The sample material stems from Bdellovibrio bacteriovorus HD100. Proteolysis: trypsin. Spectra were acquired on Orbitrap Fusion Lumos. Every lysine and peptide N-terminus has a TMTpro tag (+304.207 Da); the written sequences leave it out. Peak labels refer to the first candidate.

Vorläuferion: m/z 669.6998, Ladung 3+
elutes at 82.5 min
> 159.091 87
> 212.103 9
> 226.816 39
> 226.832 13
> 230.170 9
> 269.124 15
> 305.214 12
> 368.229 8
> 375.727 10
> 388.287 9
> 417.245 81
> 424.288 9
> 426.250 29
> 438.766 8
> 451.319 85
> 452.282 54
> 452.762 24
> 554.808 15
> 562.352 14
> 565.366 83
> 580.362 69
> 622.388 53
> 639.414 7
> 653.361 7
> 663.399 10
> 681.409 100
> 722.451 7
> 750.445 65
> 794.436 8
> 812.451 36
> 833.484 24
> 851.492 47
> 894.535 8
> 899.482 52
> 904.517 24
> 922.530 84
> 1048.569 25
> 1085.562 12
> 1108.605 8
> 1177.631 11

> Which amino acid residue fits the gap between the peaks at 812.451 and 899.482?
Here the gap is 87.031, a match for serine (S) with its residue mass of 87.032.

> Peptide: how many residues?
Residues: 12.

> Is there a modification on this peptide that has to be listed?
No, none.

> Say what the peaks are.
451.319 y1, 580.362 y2, 681.409 y3, 812.451 y4, 899.482 y5, 1085.562 y6, 452.282 b1, 565.366 b2, 622.388 b3, 750.445 b4, 851.492 b5, 922.530 b6, 1108.605 b7, 562.352 y2-H2O, 663.399 y3-H2O, 794.436 y4-H2O, 833.484 b5-H2O, 904.517 b6-H2O, 1177.631 b8-H2O, 424.288 a1, 722.451 a4, 894.535 a6, 159.091 Imm-W, 305.214 cleaved tag

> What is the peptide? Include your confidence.
FLGQTAWSMTEK, confident

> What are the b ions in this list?
b1, b2, b3, b4, b5, b6 and b7.